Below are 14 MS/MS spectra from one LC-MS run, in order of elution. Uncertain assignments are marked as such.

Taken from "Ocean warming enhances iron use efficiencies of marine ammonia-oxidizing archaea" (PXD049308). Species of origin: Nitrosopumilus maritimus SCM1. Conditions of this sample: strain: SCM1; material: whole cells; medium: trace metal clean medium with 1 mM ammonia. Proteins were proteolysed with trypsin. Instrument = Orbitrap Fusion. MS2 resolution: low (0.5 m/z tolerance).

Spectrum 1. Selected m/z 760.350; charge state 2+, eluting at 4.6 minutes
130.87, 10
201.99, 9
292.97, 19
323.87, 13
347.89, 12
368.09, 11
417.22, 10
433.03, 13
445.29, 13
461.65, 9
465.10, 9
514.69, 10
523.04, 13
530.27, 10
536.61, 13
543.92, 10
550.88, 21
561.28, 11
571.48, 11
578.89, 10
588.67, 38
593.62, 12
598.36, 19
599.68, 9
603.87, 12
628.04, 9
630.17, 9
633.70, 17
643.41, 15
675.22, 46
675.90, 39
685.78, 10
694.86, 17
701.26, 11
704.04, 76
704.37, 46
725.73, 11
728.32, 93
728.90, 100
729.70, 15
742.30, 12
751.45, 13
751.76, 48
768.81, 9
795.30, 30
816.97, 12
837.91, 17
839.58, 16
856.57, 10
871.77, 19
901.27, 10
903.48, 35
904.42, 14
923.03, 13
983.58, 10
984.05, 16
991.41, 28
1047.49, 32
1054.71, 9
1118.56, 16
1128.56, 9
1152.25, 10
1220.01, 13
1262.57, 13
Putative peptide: IGSSGAGSGSGTAHAM[+15.9949]R
Chance of being right: 99%
Close rivals: none in contention
Mods: oxidation on M16
Matched intensity: 28%
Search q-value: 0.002
Protein: Putative [LysW]-L-2-aminoadipate/[LysW]-L-glutamate phosphate reductase (lysY, A9A1K6)
Stretches of unproven order: G7-S8, G9-R17
Annotated peaks: a6 (445.29), y4 or b7 (530.27), y13++ (588.67), y15++ (675.22), y16++ (704.04), y7-NH3 (742.30), precursor-H2O++ (751.76), y9 (903.48), y9 iso1 (904.42), y11 (1047.49), y12 (1118.56), y14 (1262.57)

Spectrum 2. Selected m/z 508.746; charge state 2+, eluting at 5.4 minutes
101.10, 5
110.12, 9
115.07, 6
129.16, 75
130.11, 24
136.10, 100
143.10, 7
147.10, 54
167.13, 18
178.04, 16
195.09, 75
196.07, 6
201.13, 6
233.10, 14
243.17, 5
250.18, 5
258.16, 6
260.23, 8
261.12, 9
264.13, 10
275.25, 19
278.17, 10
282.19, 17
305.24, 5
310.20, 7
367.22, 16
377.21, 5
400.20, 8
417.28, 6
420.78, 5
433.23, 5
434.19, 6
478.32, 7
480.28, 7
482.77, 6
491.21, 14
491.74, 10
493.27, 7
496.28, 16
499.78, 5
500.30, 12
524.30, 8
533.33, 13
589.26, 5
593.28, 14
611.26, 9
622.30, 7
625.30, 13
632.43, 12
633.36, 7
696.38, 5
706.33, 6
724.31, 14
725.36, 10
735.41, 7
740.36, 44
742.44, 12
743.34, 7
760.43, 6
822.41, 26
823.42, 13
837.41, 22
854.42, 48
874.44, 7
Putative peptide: GHSLESMKQ
Chance of being right: 99%
Close rivals: none in contention
Mods: none
Matched intensity: 47%
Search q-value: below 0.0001
Protein: DUF1059 domain-containing protein (Nmar_0014, A9A505)
Stretches of unproven order: none
Annotated peaks: immonium H (110.12), y1-H2O (129.16), y1 (147.10), a2 (167.13), b2 (195.09), y2-NH3 (258.16), b3-H2O (264.13), y2 (275.25), b3 (282.19), a4 (367.22), b4-H2O (377.21), y8++ (480.28), y4 (493.27), a5 (496.28), precursor-H2O++ (499.78), b5 (524.30), b6-H2O (593.28), b6 (611.26), y5 (622.30), b7-H2O (724.31), y6 (735.41), b7 (742.44), b7 iso1 (743.34), y7 (822.41), y7 iso1 (823.42)

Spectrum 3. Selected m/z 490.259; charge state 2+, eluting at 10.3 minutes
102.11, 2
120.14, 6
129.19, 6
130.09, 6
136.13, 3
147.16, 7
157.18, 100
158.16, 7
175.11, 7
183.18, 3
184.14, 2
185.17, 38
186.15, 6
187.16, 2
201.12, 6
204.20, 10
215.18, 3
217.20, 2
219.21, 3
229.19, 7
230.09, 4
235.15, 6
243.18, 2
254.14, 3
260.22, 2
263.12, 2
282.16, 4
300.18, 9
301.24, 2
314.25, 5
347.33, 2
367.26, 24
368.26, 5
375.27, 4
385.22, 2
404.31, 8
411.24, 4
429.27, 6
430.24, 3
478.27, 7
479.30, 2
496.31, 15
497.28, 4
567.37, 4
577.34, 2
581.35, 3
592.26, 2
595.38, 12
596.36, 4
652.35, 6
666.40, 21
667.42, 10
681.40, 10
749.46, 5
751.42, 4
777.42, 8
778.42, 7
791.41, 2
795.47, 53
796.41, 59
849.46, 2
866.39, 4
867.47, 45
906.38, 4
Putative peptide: AIEAVEYGK
Chance of being right: 99%
Close rivals: none in contention
Mods: none
Matched intensity: 54%
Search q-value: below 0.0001
Protein: 2-isopropylmalate synthase (Nmar_1070, A9A4I8)
Stretches of unproven order: A1-I2
Annotated peaks: y1-H2O (129.19), immonium Y (136.13), y1 (147.16), a2 (157.18), b2 (185.17), y2 (204.20), b3 (314.25), y3 (367.26), y3 iso1 (368.26), b4 (385.22), y4-H2O (478.27), y4 (496.31), y4 iso1 (497.28), y5-H2O (577.34), y5 (595.38), y5 iso1 (596.36), y6 (666.40), y6 iso1 (667.42), y7-H2O (777.42), y7 (795.47)

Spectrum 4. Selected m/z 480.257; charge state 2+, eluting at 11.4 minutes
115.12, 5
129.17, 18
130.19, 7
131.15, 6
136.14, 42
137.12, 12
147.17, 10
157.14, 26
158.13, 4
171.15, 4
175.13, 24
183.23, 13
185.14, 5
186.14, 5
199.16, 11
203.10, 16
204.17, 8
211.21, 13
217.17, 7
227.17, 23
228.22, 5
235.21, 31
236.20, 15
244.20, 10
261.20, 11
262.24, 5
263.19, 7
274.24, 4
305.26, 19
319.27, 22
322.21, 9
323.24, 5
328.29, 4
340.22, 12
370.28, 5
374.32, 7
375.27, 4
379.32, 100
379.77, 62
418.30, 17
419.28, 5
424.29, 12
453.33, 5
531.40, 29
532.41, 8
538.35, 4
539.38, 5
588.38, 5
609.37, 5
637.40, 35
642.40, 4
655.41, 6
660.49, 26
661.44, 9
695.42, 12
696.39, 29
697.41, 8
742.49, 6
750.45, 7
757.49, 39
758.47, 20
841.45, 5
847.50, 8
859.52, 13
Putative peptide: SDPEILTGK
Chance of being right: 99%
Close rivals: none in contention
Mods: none
Matched intensity: 43%
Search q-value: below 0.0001
Protein: K(+)-insensitive pyrophosphate-energized proton pump (hppA, A9A1E8)
Stretches of unproven order: S1-D2
Annotated peaks: y1-H2O (129.17), y1 (147.17), a2 (175.13), b2-H2O (185.14), b2 (203.10), y2 (204.17), y3 (305.26), y7++ (379.32), y4 (418.30), y4 iso1 (419.28), y5 (531.40), y5 iso1 (532.41), b6-H2O (637.40), y6-H2O (642.40), b6 (655.41), y6 (660.49), y6 iso1 (661.44), y7 (757.49), y7 iso1 (758.47)

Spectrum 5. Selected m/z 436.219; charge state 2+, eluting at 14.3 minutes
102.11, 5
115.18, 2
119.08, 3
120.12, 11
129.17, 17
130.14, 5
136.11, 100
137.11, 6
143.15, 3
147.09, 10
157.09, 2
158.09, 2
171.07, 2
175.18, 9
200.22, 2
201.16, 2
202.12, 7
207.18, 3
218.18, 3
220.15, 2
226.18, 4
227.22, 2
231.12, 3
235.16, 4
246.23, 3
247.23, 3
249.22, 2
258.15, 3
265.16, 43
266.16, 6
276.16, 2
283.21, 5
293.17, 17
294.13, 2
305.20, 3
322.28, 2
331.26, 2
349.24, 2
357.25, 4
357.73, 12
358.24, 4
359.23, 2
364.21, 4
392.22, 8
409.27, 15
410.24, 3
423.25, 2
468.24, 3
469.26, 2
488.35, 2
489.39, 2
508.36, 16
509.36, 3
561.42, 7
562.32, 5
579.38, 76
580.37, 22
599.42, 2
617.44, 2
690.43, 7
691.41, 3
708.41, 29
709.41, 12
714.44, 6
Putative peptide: YEAVSFR
Chance of being right: 99%
Close rivals: none in contention
Mods: none
Matched intensity: 52%
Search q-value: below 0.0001
Protein: Enolase (eno, A9A429)
Stretches of unproven order: none
Annotated peaks: immonium F (120.12), y1-NH3 (158.09), y1 (175.18), a2 (265.16), b2 (293.17), y2-NH3 (305.20), y2 (322.28), b3 (364.21), y3-NH3 (392.22), y3 (409.27), y3 iso1 (410.24), y4 (508.36), y4 iso1 (509.36), y5-H2O (561.42), y5 (579.38), y5 iso1 (580.37), y6-H2O (690.43), y6 (708.41), y6 iso1 (709.41)

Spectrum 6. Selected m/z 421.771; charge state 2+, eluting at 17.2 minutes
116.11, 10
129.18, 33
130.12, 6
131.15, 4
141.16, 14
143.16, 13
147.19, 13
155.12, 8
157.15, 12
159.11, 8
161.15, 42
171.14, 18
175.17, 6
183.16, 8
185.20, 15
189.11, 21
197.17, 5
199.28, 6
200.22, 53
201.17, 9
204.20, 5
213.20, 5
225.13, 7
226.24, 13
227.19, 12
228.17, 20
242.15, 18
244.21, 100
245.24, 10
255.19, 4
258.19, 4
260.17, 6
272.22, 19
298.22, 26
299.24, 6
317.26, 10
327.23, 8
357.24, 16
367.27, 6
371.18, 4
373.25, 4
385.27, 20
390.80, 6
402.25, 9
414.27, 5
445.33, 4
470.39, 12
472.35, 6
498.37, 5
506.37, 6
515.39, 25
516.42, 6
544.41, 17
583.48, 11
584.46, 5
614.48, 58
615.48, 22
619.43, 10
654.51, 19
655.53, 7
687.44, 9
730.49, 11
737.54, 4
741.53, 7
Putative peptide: TSAILIPK
Chance of being right: 99%
Close rivals: none in contention
Mods: none
Matched intensity: 39%
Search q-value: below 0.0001
Protein: Uncharacterized protein (Nmar_1179, A9A5S0)
Stretches of unproven order: none
Annotated peaks: y1-H2O (129.18), y1 (147.19), a2 (161.15), b2-H2O (171.14), b2 (189.11), y2-H2O (226.24), b3-H2O (242.15), y2 (244.21), b3 (260.17), y3 (357.24), b4 (373.25), y4 (470.39), y5 (583.48), y5 iso1 (584.46), y6 (654.51), y6 iso1 (655.53), y7 (741.53)

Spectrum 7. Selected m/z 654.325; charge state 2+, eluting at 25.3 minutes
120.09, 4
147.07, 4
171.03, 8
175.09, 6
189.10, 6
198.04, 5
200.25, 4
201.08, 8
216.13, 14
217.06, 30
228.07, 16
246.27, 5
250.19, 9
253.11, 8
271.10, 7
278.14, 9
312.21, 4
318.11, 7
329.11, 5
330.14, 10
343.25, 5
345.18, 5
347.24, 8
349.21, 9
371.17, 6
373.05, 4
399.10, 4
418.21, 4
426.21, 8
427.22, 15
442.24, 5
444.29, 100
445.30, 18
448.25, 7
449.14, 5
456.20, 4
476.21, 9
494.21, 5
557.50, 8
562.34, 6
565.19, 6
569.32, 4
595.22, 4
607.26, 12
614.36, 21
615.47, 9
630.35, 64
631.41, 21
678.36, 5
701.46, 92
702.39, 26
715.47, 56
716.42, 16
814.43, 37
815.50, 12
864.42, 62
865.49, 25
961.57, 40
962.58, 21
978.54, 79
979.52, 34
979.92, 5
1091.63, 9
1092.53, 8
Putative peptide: TDINYAWPTAR
Chance of being right: 99%
Close rivals: none in contention
Mods: none
Matched intensity: 64%
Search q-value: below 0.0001
Protein: Carboxyl transferase (Nmar_0272, A9A340)
Stretches of unproven order: T1-D2, W7-P8
Annotated peaks: y1 (175.09), a2 (189.10), b2 (217.06), y2 (246.27), b3-H2O (312.21), b3 (330.14), y3 (347.24), b4-NH3 or y4-NH3 (427.22), y4 or b4 (444.29), b5 (607.26), y5 (630.35), y5 iso1 (631.41), b6 (678.36), y6 (701.46), y6 iso1 (702.39), y7 (864.42), y7 iso1 (865.49), b8 (961.57), b8 iso1 (962.58), y8 (978.54), y8 iso1 (979.52), y9 (1091.63), y9 iso1 (1092.53)

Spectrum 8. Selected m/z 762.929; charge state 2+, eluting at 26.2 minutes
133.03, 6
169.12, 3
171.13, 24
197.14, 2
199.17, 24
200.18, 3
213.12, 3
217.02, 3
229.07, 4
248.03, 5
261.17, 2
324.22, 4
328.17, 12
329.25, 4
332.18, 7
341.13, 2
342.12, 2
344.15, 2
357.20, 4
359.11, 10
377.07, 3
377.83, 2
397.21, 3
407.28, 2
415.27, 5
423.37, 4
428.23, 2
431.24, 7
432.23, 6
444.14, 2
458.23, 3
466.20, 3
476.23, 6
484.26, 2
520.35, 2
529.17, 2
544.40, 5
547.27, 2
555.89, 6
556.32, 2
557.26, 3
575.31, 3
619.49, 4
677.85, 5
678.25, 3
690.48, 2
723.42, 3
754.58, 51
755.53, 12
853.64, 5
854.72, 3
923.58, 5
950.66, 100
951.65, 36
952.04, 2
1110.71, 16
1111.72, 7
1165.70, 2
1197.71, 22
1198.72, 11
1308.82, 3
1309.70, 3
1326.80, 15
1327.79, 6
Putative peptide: VVESC[+57.0215]PVPIIVAGGK
Chance of being right: 99%
Close rivals: none in contention
Mods: carbamidomethylation on C5
Matched intensity: 76%
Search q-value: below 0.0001
Protein: Fructose-bisphosphate aldolase (Nmar_1078, A9A4J6)
Stretches of unproven order: P8-I9, G13-K15
Annotated peaks: a2 (171.13), b2 (199.17), y3 (261.17), b3 (328.17), y4 (332.18), b4-H2O (397.21), b4 (415.27), y5 (431.24), y6 (544.40), a5 (547.27), y11++ (555.89), b5-H2O (557.26), b5 (575.31), y8 (754.58), y8 iso1 (755.53), y9 (853.64), y9 iso1 (854.72), y10 (950.66), y10 iso1 (951.65), y11 (1110.71), y11 iso1 (1111.72), a11 (1165.70), y12 (1197.71), y12 iso1 (1198.72), y13-H2O (1308.82), y13-NH3 (1309.70), y13 (1326.80), y13 iso1 (1327.79)

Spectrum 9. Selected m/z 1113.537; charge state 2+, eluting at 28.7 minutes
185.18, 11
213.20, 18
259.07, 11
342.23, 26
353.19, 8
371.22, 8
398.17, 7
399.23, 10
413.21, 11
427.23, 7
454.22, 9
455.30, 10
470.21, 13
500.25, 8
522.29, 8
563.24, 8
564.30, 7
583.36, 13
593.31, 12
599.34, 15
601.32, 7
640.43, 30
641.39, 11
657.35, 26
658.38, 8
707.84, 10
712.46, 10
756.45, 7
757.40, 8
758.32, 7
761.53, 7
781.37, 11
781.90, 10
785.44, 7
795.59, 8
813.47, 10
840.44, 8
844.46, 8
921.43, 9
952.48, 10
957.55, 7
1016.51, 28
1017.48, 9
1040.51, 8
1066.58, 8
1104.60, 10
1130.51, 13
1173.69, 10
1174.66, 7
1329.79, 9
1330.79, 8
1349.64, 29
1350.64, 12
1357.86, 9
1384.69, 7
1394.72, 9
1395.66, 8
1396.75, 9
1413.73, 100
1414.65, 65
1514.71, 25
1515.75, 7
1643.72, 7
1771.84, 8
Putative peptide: LVELGAETPGENPYVAEM[+15.9949]YK
Chance of being right: 99%
Close rivals: none in contention
Mods: oxidation on M18
Matched intensity: 51%
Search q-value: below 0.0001
Protein: Ammonia monooxygenase/methane monooxygenase, subunit C (amoC, A9A4U4)
Stretches of unproven order: L1-V2, G5-A6, P9-E11, P13-Y14, A16-K20
Annotated peaks: a2 (185.18), b2 (213.20), b3 (342.23), a4 (427.23), b4 (455.30), b6 (583.36), y5 (657.35), y5 iso1 (658.38), b7 (712.46), y6 (756.45), a8 (785.44), b8-H2O (795.59), b8 (813.47), y8 (1016.51), y8 iso1 (1017.48), precursor-H2O++ (1104.60), y9 (1130.51), y12 (1413.73), y12 iso1 (1414.65), y13 (1514.71), y13 iso1 (1515.75), y14 (1643.72), y16 (1771.84)

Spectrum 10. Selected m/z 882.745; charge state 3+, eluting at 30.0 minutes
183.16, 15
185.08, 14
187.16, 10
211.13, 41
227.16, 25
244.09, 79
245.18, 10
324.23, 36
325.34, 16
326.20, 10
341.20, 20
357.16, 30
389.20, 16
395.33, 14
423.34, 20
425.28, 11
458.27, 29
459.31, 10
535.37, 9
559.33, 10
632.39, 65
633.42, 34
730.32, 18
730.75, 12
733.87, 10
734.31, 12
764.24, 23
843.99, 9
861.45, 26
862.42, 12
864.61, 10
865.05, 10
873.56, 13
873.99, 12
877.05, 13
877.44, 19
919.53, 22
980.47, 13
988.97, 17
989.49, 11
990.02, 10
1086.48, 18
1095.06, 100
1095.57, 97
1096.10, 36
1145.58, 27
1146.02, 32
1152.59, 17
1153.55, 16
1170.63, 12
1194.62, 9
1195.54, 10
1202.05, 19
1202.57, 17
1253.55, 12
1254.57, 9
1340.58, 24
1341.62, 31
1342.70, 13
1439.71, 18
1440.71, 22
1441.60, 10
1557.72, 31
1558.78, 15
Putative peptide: DQLTPDQYEIC[+57.0215]INHGTEPPFSGK
Chance of being right: 90%
Close rivals: none in contention
Mods: carbamidomethylation on C11
Matched intensity: 40%
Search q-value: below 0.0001
Protein: peptide-methionine (R)-S-oxide reductase (Nmar_0697, A9A4A4)
Stretches of unproven order: D1-Q2, P5-D6, Q7-I12, N13-H14, G15-E17, P19-K23
Annotated peaks: y2-NH3 (187.16), b2-NH3 (227.16), b2 (244.09), b3 (357.16), b4 (458.27), b4 iso1 (459.31), y5 (535.37), y6 (632.39), y6 iso1 (633.42), y20+++ (764.24), b14++ (864.61), precursor-H2O+++ (877.05), y9 (919.53), y17++ (988.97), y19++ (1095.06), y20++ (1146.02), y11-H2O (1152.59), y11 (1170.63), y21++ (1202.05)

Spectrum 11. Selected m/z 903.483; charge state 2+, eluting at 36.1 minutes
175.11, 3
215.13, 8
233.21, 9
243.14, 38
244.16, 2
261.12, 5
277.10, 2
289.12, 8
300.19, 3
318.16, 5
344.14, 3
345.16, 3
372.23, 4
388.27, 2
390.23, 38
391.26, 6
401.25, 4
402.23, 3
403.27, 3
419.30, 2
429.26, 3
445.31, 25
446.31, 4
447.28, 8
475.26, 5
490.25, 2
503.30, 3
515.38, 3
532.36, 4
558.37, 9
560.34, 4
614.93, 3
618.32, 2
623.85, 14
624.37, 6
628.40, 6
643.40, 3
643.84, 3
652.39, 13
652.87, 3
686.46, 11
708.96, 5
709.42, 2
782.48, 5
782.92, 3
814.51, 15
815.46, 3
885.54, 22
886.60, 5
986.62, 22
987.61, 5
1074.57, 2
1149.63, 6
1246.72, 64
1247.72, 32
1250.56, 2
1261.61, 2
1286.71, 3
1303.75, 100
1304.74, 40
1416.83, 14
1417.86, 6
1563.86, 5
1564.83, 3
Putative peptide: IEFLGPYTAQQIGVNR
Chance of being right: 99%
Close rivals: none in contention
Mods: none
Matched intensity: 85%
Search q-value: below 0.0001
Protein: Uncharacterized protein (Nmar_0067, A9A558)
Stretches of unproven order: I1-E2
Annotated peaks: y1 (175.11), a2 (215.13), b2 (243.14), y2 (289.12), b3-H2O (372.23), y3 (388.27), b3 (390.23), b3 iso1 (391.26), y4 (445.31), y4 iso1 (446.31), a4 (475.26), b4 (503.30), a5 (532.36), y5 (558.37), b5 (560.34), y11++ (623.85), y12-H2O++ (643.40), y12++ (652.39), y6 (686.46), y13++ (708.96), y14++ (782.48), y7 (814.51), y7 iso1 (815.46), y8 (885.54), y8 iso1 (886.60), y9 (986.62), y9 iso1 (987.61), y10 (1149.63), y11 (1246.72), y11 iso1 (1247.72), y12-NH3 (1286.71), y12 (1303.75), y12 iso1 (1304.74), y13 (1416.83), y13 iso1 (1417.86), y14 (1563.86), y14 iso1 (1564.83)

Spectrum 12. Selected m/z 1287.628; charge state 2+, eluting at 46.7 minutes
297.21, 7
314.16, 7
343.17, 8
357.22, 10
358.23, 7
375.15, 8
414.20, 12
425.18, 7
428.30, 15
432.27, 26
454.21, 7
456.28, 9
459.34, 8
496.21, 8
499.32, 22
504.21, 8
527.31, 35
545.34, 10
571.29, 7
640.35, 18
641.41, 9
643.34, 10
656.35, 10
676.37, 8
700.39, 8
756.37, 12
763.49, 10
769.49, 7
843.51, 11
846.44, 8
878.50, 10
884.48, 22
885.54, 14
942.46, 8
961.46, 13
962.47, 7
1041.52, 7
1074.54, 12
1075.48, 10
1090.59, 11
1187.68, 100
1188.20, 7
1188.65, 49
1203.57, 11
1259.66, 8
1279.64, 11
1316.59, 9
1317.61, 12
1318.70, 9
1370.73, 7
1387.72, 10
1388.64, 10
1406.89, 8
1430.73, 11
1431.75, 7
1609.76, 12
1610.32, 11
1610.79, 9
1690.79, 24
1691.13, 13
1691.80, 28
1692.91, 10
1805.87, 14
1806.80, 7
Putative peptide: AIEGGVLEDPYNEPPDDAFIWVK
Chance of being right: 99%
Close rivals: none in contention
Mods: none
Matched intensity: 52%
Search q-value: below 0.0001
Protein: Argininosuccinate synthase (argG, A9A1K3)
Stretches of unproven order: A1-E3, P10-Y11, P15-D16, A18-F19, W21-K23
Annotated peaks: b3-NH3 (297.21), b3 (314.16), a4 (343.17), y3-H2O (414.20), b5 (428.30), y3 (432.27), a6 (499.32), b6 (527.31), y4 (545.34), b7 (640.35), b7 iso1 (641.41), y6 (763.49), b8 (769.49), y7 (878.50), b9 (884.48), b9 iso1 (885.54), y9 (1090.59), y10 (1187.68), y11 (1316.59), b13-NH3 (1370.73), b13 (1387.72), b13 iso1 (1388.64), y12 (1430.73), y12 iso1 (1431.75), y14 (1690.79), y15 (1805.87), y15 iso1 (1806.80)

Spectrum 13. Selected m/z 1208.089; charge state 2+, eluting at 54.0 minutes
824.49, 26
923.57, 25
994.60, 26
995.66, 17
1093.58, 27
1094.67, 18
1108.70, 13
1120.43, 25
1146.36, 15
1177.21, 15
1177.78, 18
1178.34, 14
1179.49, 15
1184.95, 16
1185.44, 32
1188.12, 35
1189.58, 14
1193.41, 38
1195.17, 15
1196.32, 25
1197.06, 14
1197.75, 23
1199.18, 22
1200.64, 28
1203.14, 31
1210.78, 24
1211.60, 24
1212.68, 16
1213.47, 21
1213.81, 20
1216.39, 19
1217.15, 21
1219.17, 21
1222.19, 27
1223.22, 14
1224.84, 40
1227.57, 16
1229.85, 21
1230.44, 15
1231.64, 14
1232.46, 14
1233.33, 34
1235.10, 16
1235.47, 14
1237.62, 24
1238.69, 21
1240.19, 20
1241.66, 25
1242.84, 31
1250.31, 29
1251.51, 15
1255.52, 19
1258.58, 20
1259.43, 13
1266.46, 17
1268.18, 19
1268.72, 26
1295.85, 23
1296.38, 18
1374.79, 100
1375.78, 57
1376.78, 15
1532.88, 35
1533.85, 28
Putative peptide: ETYLDNFGTPAIVAVEQDFTGK
Chance of being right: 90%
Close rivals: none in contention
Mods: none
Matched intensity: 25%
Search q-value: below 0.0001
Protein: Ketol-acid reductoisomerase (NADP(+)) (ilvC, A9A2E4)
Stretches of unproven order: E1-F7, G8-T9, P10-I12, E16-K22
Annotated peaks: y7 (824.49), y8 (923.57), y9 (994.60), y9 iso1 (995.66), y10 (1093.58), y10 iso1 (1094.67), precursor-H2O++ (1199.18), y13 (1374.79), y13 iso1 (1375.78), y15 (1532.88), y15 iso1 (1533.85)

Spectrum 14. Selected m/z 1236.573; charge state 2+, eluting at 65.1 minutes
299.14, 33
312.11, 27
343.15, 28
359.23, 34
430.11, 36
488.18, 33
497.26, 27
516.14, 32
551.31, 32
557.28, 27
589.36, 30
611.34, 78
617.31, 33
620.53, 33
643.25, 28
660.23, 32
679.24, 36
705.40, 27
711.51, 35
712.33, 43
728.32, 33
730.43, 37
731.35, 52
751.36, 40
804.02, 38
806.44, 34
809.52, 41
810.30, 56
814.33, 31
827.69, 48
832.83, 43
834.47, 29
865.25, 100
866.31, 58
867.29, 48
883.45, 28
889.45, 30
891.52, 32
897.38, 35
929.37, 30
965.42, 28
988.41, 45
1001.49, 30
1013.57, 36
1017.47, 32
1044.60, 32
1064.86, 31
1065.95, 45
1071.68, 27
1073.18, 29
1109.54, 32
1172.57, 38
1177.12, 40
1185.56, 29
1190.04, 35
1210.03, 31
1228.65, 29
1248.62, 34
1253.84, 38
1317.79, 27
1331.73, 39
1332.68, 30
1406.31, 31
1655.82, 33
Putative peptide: VSDYGFEDDLEITGEANEVIEK
Chance of being right: 60%
Close rivals: other - 40%
Annotated peaks: y4 (488.18), y5 (617.31), y6 (731.35), y9 (988.41), y10-H2O (1071.68), y11-NH3 (1185.56), y12 (1331.73), y12 iso1 (1332.68)